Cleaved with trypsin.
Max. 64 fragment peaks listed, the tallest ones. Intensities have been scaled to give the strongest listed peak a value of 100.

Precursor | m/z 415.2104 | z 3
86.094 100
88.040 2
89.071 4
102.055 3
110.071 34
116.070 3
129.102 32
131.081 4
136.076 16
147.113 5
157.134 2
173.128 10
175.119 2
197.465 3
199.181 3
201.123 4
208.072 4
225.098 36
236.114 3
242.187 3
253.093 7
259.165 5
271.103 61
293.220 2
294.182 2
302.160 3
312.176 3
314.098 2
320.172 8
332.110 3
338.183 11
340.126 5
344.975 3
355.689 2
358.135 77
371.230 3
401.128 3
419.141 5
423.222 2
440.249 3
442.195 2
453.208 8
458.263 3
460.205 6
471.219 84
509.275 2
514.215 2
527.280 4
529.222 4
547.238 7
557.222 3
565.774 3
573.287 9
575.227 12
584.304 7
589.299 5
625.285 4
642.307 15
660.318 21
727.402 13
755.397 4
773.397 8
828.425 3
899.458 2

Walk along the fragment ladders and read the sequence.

The precursor's neutral mass is 1242.609 Da, given m/z 415.2104 and charge 3+.

y ions in order from the C-terminus, measured from water plus a proton (19.018):
y2 271.103: +252.085 = a gap that could be D + H
y3 358.135: +87.032 = S
y4 471.219: +113.084 = L/I
y5 584.304: +113.085 = L/I
Subtracting the last y ion from MH+: 659.31 = a gap of unknown composition

Starting from a proton (1.007), the b series reads from the N-terminus:
b2 242.187: +241.180 = a gap that could be K + L/I
b3 371.230: +129.043 = E
b4 458.263: +87.033 = S
b5 573.287: +115.024 = D
b6 660.318: +87.031 = S
b7 773.397: +113.079 = L/I

Reading, N- to C-terminus: [gap 241.180]ESDSLLS[gap 252.085] (unresolved stretches are given as masses). Read L as L or I.

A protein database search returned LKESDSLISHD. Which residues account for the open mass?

Gap 241.180 -> LK (241.179)
Gap 252.085 -> HD (252.086)
The peptide's calculated mass is 1242.609 Da.

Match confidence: high
Marked peaks: 86.094 is Imm-L/I, 471.219 is y4, 358.135 is y3, 271.103 is y2, 225.098 is SH internal, 110.071 is Imm-H, 660.318 is b6, 642.307 is b6-H2O, 338.183 is ISH internal, 173.128 is SL-CO internal, 573.287 is b5, 320.172 is ISH-H2O internal, 773.397 is b7, 453.208 is y4-H2O, 253.093 is y2-H2O, 584.304 is y5, 460.205 is KESD internal, 419.141 is ESDS internal, 340.126 is y3-H2O, 201.123 is SL internal, 755.397 is b7-H2O, 242.187 is b2, 458.263 is b4, 236.114 is y4++, 371.230 is b3, 440.249 is b4-H2O, 565.774 is y10++, 102.055 is Imm-E, 332.110 is ESD internal, 88.040 is Imm-D, 314.098 is ESD-H2O internal